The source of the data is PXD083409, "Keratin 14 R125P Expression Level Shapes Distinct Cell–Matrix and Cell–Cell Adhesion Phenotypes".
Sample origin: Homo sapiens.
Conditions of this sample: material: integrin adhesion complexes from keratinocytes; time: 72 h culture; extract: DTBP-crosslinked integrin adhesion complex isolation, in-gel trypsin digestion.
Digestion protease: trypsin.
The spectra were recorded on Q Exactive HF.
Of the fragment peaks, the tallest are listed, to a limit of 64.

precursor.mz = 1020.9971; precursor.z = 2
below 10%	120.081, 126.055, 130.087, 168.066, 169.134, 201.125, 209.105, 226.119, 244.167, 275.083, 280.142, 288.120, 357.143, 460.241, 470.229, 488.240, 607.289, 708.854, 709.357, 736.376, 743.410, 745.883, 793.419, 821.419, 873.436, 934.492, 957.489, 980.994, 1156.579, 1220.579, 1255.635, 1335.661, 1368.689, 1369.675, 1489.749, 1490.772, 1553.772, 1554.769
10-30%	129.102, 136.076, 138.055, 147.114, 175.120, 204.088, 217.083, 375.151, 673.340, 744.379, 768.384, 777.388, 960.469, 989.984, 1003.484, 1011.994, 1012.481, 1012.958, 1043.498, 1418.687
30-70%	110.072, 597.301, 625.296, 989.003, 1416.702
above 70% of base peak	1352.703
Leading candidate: SEASLHPVLM[Oxidation]SEAPWNTR
Confidence in the match: almost certain
Molecular formula: C88H137N25O29S | Calculated mass: 2039.9735 Da | Precursor error: +3.0 ppm | Cleavages seen: 12 of 17 | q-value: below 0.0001 | Protein match: Actin-like protein 6A (ACTL6A, O96019) | Neutral mass: 2039.980 Da | Stretches of unproven order: S1-E2, P7-V8, P14-T17
Peak annotations: imm(H) at 110.072 | y1 at 175.120 | SL internal at 201.125 | b2 at 217.083 | b3 at 288.120 | b4-H2O at 357.143 | b4 at 375.151 | a5 at 460.241 | b5-H2O at 470.229 | b5 at 488.240 | a6 at 597.301 | b6-H2O at 607.289 | b6 at 625.296 | y5 at 673.340 | y12++ at 708.854 | y12++ isotope at 709.357 | y6 at 744.379 | y13-H2O++ at 768.384 | y13++ at 777.388 | a8 at 793.419 | b8 at 821.419 | y7 at 873.436 | b9 at 934.492 | y8 at 960.469 | precursor-CH4SO++ at 989.003 | precursor-H2O++ at 1011.994 | precursor-NH3++ at 1012.481 | y9-CH4SO at 1043.498 | y10-CH4SO at 1156.579 | y10 at 1220.579 | y12-CH4SO at 1352.703 | y12 at 1416.702 | y13 at 1553.772 | y13 isotope at 1554.769